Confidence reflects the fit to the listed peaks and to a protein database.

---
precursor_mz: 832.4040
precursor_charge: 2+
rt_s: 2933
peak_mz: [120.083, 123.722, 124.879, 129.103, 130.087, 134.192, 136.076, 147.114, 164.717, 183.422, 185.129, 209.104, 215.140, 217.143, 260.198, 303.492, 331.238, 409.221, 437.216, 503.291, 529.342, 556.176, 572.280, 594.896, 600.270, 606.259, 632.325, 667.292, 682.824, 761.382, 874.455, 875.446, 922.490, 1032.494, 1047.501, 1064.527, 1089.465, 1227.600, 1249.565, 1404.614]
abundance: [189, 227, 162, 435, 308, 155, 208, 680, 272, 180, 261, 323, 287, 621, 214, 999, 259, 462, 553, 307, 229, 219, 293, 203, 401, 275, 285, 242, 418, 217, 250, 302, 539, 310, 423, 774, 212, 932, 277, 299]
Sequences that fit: {"IDAHYW[Trp->Kynurenin]LEEGDALK": "probable, 90%"}
Monoisotopic mass: 1662.7890 Da; Precursor error: +2.7 ppm; Explained intensity: 60%; Order not shown by the fragments: I1-A3, G10-D11
Fragment ions: y1 at 147.11; y2 at 260.20; y3 at 331.24; y5 at 503.29; y6 at 632.33; y7 at 761.38; y8 at 874.46; y9 at 1064.53; y10 at 1227.60; y11^2 at 682.82; b4 at 437.22; b5 at 600.27; b8 at 1032.49; b11^2 at 667.29; b12 at 1404.61; y1-H2O at 129.10; y1-NH3 at 130.09; y9-NH3 at 1047.50; a4 at 409.22; int. AL at 185.13; int. AH at 209.10; imm. Y at 136.08

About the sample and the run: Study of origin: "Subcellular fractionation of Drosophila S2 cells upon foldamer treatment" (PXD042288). The sample derives from Drosophila melanogaster. The sample: material: cultured cells; medium: Schneider's Drosophila medium; time: 48 h. Proteolysis was carried out with trypsin. Spectra were recorded on Q Exactive HF using HCD fragmentation.